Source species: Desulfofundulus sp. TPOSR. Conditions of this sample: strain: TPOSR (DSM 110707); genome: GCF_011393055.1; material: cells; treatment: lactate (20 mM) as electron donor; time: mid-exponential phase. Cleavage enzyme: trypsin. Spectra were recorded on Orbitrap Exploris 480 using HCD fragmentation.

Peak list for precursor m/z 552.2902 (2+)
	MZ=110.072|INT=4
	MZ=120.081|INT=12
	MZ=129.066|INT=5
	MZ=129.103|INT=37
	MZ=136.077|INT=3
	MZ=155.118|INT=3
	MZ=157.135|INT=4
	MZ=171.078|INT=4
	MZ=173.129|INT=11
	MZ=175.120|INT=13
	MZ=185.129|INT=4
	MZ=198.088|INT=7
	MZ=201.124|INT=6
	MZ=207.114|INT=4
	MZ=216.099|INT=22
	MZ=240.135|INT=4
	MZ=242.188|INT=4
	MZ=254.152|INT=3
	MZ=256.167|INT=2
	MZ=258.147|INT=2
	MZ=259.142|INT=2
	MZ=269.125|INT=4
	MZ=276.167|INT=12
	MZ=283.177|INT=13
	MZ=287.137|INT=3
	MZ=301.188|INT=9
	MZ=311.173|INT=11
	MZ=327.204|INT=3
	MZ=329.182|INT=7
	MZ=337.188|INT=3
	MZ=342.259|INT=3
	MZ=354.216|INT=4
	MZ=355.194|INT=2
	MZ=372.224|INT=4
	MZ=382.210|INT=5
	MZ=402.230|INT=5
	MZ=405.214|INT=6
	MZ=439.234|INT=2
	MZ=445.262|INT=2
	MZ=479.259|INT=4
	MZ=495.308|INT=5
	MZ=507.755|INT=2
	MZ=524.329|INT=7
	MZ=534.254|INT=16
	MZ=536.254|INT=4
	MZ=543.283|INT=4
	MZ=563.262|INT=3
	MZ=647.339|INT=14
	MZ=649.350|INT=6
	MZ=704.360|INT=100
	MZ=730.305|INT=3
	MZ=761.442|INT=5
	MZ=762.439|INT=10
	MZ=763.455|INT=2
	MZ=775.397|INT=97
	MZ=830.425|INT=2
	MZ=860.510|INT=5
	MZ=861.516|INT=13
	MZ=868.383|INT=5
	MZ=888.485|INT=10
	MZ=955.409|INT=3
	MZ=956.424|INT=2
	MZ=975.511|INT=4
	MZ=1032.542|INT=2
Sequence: AGSLAGLEETR (confidence 99%)
Modified residues: none; Elemental formula: C45H78N14O18; Matched intensity: 66%; From protein: Flagellar hook-associated protein 1 (flgK, A0A1M6K404); Position in protein: 301-311; Measured neutral mass: 1102.566 Da; Order not fixed by the main ion series: none
Peak labels: {"b2": 129.066, "int. LA-CO": 157.135, "int. SL-CO": 173.129, "y1": 175.120, "int. LA": 185.129, "b3-H2O": 198.088, "int. SL": 201.124, "b3": 216.099, "int. GSL-H2O": 240.135, "int. GSL": 258.147, "y2-NH3": 259.142, "y2": 276.167, "a4": 301.188, "b4-H2O": 311.173, "b4": 329.182, "b5-H2O": 382.210, "y3": 405.214, "b6-H2O": 439.234, "y9-H2O^2": 479.259, "y4": 534.254, "parent-H2O^2": 543.283, "y5": 647.339, "y6": 704.360, "y7": 775.397, "y8": 888.485, "y9": 975.511, "y10": 1032.542}